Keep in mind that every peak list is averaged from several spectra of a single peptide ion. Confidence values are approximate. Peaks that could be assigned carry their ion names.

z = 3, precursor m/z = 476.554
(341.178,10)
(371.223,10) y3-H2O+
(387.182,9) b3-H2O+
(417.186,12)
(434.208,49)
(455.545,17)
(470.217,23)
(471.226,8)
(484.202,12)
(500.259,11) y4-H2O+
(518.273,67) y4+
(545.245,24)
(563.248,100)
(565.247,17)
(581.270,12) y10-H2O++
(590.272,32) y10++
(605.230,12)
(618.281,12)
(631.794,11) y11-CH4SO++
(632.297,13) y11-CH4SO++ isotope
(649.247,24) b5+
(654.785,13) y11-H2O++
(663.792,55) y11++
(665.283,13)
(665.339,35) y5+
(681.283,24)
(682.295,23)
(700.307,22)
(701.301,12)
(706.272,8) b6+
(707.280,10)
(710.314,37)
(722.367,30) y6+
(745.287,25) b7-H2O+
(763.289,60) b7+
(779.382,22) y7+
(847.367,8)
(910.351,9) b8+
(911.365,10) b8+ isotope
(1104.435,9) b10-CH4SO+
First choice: TM[Oxidation]REDGGFEEIK
Posterior probability: 99%
Lower-ranked matches: none found
Theoretical neutral mass: 1426.6398 Da | Matched intensity: 51% | Species: Zea mays | Order not shown by the fragments: R3-D5, E9-K12

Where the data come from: Taxon: Zea mays. Fragmentation was carried out by CID.